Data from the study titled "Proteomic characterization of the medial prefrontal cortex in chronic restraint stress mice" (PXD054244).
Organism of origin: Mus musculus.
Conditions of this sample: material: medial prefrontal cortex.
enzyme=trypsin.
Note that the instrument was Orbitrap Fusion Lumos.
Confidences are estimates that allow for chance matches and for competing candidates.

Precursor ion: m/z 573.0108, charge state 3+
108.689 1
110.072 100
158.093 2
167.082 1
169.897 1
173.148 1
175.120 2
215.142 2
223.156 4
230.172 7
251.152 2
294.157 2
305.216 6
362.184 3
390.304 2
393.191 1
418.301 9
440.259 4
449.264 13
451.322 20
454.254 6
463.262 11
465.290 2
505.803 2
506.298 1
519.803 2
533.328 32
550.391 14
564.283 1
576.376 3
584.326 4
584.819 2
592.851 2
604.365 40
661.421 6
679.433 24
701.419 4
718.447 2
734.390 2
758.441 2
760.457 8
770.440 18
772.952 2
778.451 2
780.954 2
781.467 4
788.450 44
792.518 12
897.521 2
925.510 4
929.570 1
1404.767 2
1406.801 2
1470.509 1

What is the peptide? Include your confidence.
1. [TMTpro]-LDAPSHIEVK[TMTpro]	0.99

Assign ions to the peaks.
451.322 (y1 +K[TMTpro]), 550.391 (y2 +V), 679.433 (y3 +E), 792.518 (y4 +I), 929.570 (y5 +H), 465.290 (y5(2+)), 592.851 (y8(2+) +APS), 418.301 (b1 +[TMTpro]-L), 533.328 (b2 +D), 604.365 (b3 +A), 701.419 (b4 +P), 788.450 (b5 +S), 925.510 (b6 +H), 463.262 (b6(2+)), 519.803 (b7(2+) +I), 584.326 (b8(2+) +E), 661.421 (y3-H2O), 770.440 (b5-H2O), 454.254 (b6-H2O(2+)), 390.304 (a1), 576.376 (a3), 760.457 (a5), 897.521 (a6), 223.156 (int HI-CO), 251.152 (int HI), 393.191 (int APSH), 564.283 (int PSHIE), 110.072 (immonium H), 305.216 (whole tag)

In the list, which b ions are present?
b1, b2, b3, b4, b5, b6, b7 and b8.